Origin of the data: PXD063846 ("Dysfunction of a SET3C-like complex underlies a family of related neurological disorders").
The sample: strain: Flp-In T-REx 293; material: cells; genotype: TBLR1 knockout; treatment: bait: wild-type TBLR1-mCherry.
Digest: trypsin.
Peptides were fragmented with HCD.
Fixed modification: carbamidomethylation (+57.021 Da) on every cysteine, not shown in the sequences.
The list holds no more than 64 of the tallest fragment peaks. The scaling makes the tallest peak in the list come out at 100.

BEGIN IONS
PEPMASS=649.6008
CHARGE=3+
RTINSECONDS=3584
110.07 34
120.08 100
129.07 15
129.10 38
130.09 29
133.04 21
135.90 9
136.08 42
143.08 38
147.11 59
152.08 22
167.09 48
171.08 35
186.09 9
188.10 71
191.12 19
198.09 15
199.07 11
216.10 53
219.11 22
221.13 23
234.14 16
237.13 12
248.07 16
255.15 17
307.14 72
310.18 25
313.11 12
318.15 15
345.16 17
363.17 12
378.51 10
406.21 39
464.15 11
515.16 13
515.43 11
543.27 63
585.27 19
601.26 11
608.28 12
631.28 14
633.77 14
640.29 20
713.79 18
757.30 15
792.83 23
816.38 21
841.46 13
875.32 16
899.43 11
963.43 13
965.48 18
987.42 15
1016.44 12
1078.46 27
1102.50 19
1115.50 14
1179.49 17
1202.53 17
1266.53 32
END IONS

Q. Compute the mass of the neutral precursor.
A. By the relation M = (m/z − 1.00728) × 3, M is 1945.781 Da.

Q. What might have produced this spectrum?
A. NTFASCSTDM(+15.99)CIHVCK (0.99)

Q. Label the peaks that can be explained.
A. 110.07 [immonium H]; 120.08 [immonium F]; 129.10 [y1-H2O+]; 130.09 [y1-NH3+]; 133.04 [immonium C(cam)]; 147.11 [y1+]; 188.10 [a2+]; 191.12 [FA-CO internal]; 198.09 [b2-H2O+]; 199.07 [b2-NH3+]; 216.10 [b2+]; 219.11 [FA internal]; 237.13 [HV internal]; 248.07 [SC internal]; 307.14 [y2+]; 345.16 [b3-H2O+]; 363.17 [b3+]; 406.21 [y3+]; 464.15 [CSTD internal]; 543.27 [y4+]; 633.77 [y10++]; 713.79 [y11++]; 757.30 [y12++]; 792.83 [y13++]; 816.38 [y6+]; 899.43 [y7-CH4SO+]; 963.43 [y7+]; 1078.46 [y8+]; 1115.50 [y9-CH4SO+]; 1179.49 [y9+]; 1202.53 [y10-CH4SO+]; 1266.53 [y10+]

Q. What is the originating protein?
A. F-box-like/WD repeat-containing protein TBL1XR1 (Tbl1xr1, Q8BHJ5), residues 320 to 335.

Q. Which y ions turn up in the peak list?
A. y1, y2, y3, y4, y6, y7, y8, y9, y10, y11, y12 and y13.

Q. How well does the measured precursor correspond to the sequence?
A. We calculate m/z 649.6003, so the error is +0.8 ppm.